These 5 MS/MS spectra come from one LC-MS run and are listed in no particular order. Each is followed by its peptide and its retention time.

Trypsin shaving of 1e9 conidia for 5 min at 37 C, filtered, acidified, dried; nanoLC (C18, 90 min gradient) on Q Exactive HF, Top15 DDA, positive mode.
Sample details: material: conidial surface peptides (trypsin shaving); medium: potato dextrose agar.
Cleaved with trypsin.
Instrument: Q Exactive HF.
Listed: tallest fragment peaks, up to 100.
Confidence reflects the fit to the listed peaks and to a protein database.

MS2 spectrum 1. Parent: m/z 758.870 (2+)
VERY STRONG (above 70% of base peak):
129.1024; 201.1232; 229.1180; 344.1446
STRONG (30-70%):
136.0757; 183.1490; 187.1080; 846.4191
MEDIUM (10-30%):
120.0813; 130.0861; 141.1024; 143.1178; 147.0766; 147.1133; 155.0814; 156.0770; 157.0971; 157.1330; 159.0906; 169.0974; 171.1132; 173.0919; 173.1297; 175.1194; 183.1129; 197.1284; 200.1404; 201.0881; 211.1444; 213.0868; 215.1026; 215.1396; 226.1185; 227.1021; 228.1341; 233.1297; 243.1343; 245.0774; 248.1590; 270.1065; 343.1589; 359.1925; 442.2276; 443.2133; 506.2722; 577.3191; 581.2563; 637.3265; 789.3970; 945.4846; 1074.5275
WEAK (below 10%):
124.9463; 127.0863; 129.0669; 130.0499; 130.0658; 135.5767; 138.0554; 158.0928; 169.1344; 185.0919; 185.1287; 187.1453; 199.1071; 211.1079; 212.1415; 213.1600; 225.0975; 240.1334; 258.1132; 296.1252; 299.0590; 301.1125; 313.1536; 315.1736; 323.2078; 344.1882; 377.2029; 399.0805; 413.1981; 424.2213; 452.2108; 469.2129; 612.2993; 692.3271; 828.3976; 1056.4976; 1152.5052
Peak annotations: y1 at 147.1133, y2 at 248.1590, y3 at 377.2029, y5 at 577.3191, y7 at 789.3970, y8 at 846.4191, y9 at 945.4846, y10 at 1074.5275, b2 at 229.1180, b3 at 344.1446, b4 at 443.2133, y1-H2O at 129.1024, y1-NH3 at 130.0861, y3-H2O at 359.1925, b2-H2O at 211.1079, a2 at 201.1232, int. GPD at 270.1065
Assignment: DLDVEVGPDTVETK
ID confidence: 0.99
tR = 45.0 min

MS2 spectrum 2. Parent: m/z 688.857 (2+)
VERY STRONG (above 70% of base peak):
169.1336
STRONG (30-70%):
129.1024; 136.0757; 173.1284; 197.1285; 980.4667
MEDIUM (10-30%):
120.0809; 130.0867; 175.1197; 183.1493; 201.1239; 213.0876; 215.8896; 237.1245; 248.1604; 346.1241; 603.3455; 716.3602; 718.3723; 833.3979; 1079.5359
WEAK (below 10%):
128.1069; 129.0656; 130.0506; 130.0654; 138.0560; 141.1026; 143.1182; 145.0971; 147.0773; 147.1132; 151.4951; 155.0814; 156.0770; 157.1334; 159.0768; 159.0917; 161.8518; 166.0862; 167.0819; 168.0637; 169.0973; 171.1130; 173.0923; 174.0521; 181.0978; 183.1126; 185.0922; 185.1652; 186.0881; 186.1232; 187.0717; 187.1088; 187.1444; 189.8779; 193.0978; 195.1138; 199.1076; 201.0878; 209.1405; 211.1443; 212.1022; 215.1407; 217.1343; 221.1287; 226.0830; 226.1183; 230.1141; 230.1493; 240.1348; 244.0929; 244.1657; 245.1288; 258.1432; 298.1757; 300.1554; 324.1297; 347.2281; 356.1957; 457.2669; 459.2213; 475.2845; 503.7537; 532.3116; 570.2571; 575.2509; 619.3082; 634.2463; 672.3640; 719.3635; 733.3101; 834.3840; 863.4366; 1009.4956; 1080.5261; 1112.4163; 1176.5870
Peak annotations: y1 at 147.1132, y2 at 248.1604, y3 at 347.2281, y4 at 475.2845, y5 at 532.3116, y6 at 603.3455, y7 at 718.3723, y8 at 833.3979, y9 at 980.4667, y10 at 1079.5359, y11 at 1176.5870, b2 at 201.1239, b3 at 298.1757, y1-H2O at 129.1024, y1-NH3 at 130.0867, y2-H2O at 230.1493, b2-H2O at 183.1126, a2 at 173.1284, int. DAG at 244.0929, int. PVFD at 459.2213, immonium F at 120.0809
Assignment: TVPVFDDAGQVTK
ID confidence: 0.99
tR = 45.6 min

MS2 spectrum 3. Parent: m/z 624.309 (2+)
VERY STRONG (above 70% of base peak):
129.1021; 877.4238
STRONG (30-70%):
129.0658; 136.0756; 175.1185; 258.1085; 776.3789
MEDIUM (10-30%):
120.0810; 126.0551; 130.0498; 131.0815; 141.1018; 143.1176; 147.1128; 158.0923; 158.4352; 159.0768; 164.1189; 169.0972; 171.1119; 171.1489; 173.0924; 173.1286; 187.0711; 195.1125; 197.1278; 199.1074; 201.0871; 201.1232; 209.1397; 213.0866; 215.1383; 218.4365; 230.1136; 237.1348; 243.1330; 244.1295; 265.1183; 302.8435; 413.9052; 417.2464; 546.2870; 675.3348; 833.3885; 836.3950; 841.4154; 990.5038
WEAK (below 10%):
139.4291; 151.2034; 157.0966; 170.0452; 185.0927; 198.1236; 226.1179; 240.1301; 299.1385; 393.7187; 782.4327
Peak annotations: y1 at 175.1185, y3 at 417.2464, y4 at 546.2870, y5 at 675.3348, y6 at 776.3789, y7 at 877.4238, y8 at 990.5038, b2 at 129.0658, b3 at 258.1085, y1-NH3 at 158.0923, a3 at 230.1136
Assignment: AGELTTEELER
ID confidence: 0.99
tR = 38.6 min

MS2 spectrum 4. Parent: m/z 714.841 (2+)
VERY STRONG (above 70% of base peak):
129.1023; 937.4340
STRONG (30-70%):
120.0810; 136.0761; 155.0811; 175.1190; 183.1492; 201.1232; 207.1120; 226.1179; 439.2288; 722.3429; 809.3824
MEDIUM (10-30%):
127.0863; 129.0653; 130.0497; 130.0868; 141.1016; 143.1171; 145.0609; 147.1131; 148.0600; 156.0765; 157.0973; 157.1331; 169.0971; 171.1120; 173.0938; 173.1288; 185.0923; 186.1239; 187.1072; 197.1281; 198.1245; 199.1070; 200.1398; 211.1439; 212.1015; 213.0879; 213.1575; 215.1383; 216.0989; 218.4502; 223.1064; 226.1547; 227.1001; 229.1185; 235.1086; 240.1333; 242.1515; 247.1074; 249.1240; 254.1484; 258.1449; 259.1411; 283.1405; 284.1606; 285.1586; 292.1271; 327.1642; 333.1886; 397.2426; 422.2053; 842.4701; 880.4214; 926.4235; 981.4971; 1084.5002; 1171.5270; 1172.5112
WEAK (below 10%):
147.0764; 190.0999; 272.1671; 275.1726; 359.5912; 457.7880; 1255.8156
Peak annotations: y1 at 175.1190, y3 at 439.2288, y6 at 722.3429, y7 at 809.3824, y8 at 880.4214, y9 at 937.4340, y10 at 1084.5002, y11 at 1171.5270, b2 at 145.0609, b3 at 258.1449, y2-NH3 at 259.1411, y3-NH3 at 422.2053, b3-H2O at 240.1333, b4-H2O at 327.1642, int. GAS at 216.0989, int. SFG at 292.1271, immonium F at 120.0810, immonium Y at 136.0761
Assignment: SGLSFGASPADYTR
ID confidence: 0.99
tR = 48.2 min

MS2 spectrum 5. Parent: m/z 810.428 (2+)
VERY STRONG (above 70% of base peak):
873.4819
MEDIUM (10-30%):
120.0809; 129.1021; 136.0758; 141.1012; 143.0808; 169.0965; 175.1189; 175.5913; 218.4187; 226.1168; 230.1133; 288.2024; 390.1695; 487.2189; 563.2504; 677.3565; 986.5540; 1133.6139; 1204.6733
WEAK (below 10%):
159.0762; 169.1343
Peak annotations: y1 at 175.1189, y2 at 288.2024, y5 at 677.3565, y7 at 873.4819, y8 at 986.5540, y9 at 1133.6139, y10 at 1204.6733, b2 at 143.0808, b6 at 487.2189, a3 at 230.1133, int. SA at 159.0762, immonium F at 120.0809, immonium Y at 136.0758
Assignment: AADSAAFIPVPYEIR
ID confidence: 0.99
tR = 60.1 min